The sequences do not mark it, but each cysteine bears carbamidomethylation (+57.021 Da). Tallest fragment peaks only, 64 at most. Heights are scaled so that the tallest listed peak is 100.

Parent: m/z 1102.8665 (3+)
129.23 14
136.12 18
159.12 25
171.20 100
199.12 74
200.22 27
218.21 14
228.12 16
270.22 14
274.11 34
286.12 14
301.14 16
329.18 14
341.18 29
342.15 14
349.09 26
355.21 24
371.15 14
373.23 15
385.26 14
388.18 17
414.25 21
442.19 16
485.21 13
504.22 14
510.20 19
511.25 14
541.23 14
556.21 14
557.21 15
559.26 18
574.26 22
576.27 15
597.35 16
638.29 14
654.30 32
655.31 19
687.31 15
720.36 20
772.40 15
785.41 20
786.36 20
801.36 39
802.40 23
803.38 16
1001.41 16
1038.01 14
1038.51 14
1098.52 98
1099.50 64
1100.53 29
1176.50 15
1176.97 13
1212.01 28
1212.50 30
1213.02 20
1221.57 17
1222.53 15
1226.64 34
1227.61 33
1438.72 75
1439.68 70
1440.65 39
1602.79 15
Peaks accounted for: 218.21 y2 | 510.20 y4 | 597.35 y5 | 654.30 y6 | 801.36 y7 | 1001.41 y9 | 1098.52 y10 | 1226.64 y11 | 1438.72 y13 | 1176.50 y20^2 | 1212.01 y21^2 | 199.12 b2 | 270.22 b3 | 385.26 b4 | 772.40 b7 | 329.18 y3-H2O | 171.20 a2 | 136.12 Imm-Y | 159.12 Imm-W | 802.40 y7 isotope | 1099.50 y10 isotope | 1227.61 y11 isotope | 1439.68 y13 isotope
Sequence: VVADSWNIANYLEETYPDKPSLFGSYEAK 99%
Chemical formula: C152H220N34O49
Bonds covered: 15 of 28
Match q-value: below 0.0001
Source protein: Glutathione S-transferase-like (Tery_4017, Q10XI9)
Position in protein: 68-96

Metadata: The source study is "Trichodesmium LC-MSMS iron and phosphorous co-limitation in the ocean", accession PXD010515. Origin (species): Trichodesmium erythraeum IMS101. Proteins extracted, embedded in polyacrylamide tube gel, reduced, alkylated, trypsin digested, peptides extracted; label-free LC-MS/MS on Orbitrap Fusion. Sample details: strain: IMS101. Digestion protease: trypsin. Recorded on Orbitrap Fusion. MS2 resolution: low (0.5 m/z tolerance).